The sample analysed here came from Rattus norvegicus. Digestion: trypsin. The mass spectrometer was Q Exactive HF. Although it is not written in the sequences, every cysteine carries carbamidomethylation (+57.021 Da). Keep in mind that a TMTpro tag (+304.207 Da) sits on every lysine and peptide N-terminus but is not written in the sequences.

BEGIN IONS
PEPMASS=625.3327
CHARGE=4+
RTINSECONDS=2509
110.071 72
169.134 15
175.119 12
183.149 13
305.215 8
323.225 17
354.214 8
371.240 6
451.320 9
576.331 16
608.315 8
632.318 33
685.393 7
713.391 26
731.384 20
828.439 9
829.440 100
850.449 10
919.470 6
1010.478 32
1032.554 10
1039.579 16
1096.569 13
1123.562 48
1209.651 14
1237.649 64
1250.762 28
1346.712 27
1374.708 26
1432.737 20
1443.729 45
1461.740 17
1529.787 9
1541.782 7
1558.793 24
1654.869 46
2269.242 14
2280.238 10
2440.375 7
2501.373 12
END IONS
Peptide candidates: {"EAAHHCLLHSPIPVTCPVR": 0.99}
Cleavages seen: 10 of 18 | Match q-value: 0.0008 | Order not fixed by the main ion series: E1-A3, L8-I12, T15-C16, P17-V18
Fragment matches: 110.071 is Imm-H, 1123.562 is b7, 632.318 is y5, 1010.478 is b6, 713.391 is b4, 731.384 is y6, 576.331 is b3, 175.119 is y1, 850.449 is b5, 828.439 is y7, 354.214 is y3-17, 305.215 is cleaved tag, 685.393 is a4, 371.240 is y3